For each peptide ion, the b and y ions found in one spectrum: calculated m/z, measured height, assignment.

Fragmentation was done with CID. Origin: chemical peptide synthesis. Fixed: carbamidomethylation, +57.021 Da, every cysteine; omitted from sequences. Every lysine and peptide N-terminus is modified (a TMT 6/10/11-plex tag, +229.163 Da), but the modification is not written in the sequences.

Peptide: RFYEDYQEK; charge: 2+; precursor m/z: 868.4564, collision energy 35
BEGIN PEAKS
376.276=14.0 "y1"
386.271=5.0 "b1"
470.740=2.0 "b5++"
505.318=7.0 "y2"
533.340=1.0 "b2"
616.301=2.0 "b7++"
633.377=3.0 "y3"
680.822=1.0 "b8++"
696.403=4.0 "b3"
796.440=100.0 "y4"
825.446=20.0 "b4"
911.467=15.0 "y5"
940.473=94.0 "b5"
1040.510=2.0 "y6"
1103.536=3.0 "b6"
1203.573=5.0 "y7"
1231.594=3.0 "b7"
1350.641=10.0 "y8"
1360.637=11.0 "b8"
END PEAKS

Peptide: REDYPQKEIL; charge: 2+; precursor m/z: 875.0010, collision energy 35
BEGIN PEAKS
386.271=9.0 "b1"
515.314=5.0 "b2"
630.341=100.0 "b3"
688.390=9.0 "b7++"
731.486=9.0 "y4"
752.912=78.0 "b8++"
793.404=14.0 "b4"
809.454=47.0 "b9++"
859.545=3.0 "y5"
956.598=21.0 "y6"
1018.516=3.0 "b6"
1119.661=95.0 "y7"
1234.688=6.0 "y8"
1363.731=5.0 "y9"
END PEAKS

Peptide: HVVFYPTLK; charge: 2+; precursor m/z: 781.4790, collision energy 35
BEGIN PEAKS
367.229=45.0 "b1"
376.276=29.0 "y1"
438.252=5.0 "b5++"
466.298=63.0 "b2"
486.779=3.0 "b6++"
489.360=20.0 "y2"
537.303=1.0 "b7++"
548.834=2.0 "y7++"
565.366=42.0 "b3"
593.845=30.0 "b8++"
687.460=100.0 "y4"
712.434=41.0 "b4"
850.524=48.0 "y5"
875.498=45.0 "b5"
972.550=1.0 "b6"
997.592=65.0 "y6"
1073.598=3.0 "b7"
1096.660=72.0 "y7"
1186.682=13.0 "b8"
1195.729=27.0 "y8"
END PEAKS